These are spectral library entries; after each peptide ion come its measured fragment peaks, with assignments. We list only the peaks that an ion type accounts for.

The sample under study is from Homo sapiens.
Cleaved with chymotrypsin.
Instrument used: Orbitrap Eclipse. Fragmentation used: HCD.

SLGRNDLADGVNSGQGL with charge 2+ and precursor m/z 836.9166
173.128 121 a2+
186.087 136 int(GQ)
202.082 132 int(NS)
258.145 88 b3+
259.104 67 int(NSG)
273.120 109 int(SGQ)
299.171 202 y3-H2O+
300.156 106 y3-NH3+
317.182 224 y3+
357.178 107 y4-NH3+
387.164 141 int(NSGQ)
461.238 117 y5+
500.247 89 b10++
558.258 72 y6-NH3+
575.279 163 y6+
643.317 348 b6+
650.322 104 b13++
756.401 364 b7+
762.860 77 b16-NH3++
771.369 68 b16++
827.437 537 b8+
827.910 137 parent-H2O++
942.465 726 b9+
999.485 402 b10+
1070.558 471 a11+
1080.535 63 b11-H2O+
1098.553 999 b11+
1184.600 83 a12+
1212.595 650 b12+
1271.634 124 a13+
1281.621 108 b13-H2O+
1299.628 275 b13+
1328.654 80 a14+
1356.648 344 b14+
Confidence: very strong

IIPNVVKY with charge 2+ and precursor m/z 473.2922
136.076 108 imm. Y
182.081 123 y1+
184.108 26 int(PN-CO)
186.124 39 int(NV-CO)
199.180 999 a2+
212.103 373 int(PN)
214.118 24 int(NV)
227.175 170 b2+
228.171 87 int(VK)
293.152 23 y2-NH3+
303.171 66 y5-NH3++
310.176 266 y2+
311.172 895 int(PNV)
313.187 39 int(NVV)
351.695 115 y6-NH3++
360.208 501 y6++
409.245 131 y3+
410.240 472 int(PNVV)
508.312 85 y4+
538.335 138 int(PNVVK)
605.328 31 y5-NH3+
622.356 201 y5+
719.407 795 y6+
Confidence: very strong

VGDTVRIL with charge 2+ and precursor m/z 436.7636
129.102 131 a2+
132.101 46 y1+
157.096 77 b2+
173.128 271 int(TV-CO)
201.123 168 int(TV)
272.124 33 b3+
274.102 20 int(GDT)
357.224 25 int(TVR)
373.174 26 b4+
384.258 19 y3-NH3+
401.287 65 y3+
472.250 27 int(DTVR)
500.356 135 y4+
601.403 315 y5+
628.344 36 b6+
698.425 19 y6-H2O+
716.430 320 y6+
755.441 87 y7-H2O+
773.452 999 y7+
Confidence: very strong

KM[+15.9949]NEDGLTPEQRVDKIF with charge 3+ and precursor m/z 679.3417
120.080 432 imm. F
166.086 370 y1+
212.139 195 b2-CH4SO+
279.171 204 y2+
453.267 184 y7++
566.311 236 y9++
566.814 272 y9++ iso1
658.010 388 parent-CH4SO+++
658.344 529 parent-CH4SO+++ iso1
691.274 326 b6+
804.359 492 b7+
815.383 300 b14++
870.918 186 b15-NH3++
879.428 999 b15++
922.469 202 y16-CH4SO++
954.472 439 y16++
1131.609 916 y9+
Confidence: very strong

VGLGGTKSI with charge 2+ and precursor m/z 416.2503
129.102 999 a2+
132.101 83 y1+
157.097 186 b2+
201.123 314 y2-H2O+
347.229 207 y3+
505.297 167 y5+
562.319 677 y6+
675.404 155 y7+
732.424 583 y8+
Confidence: very strong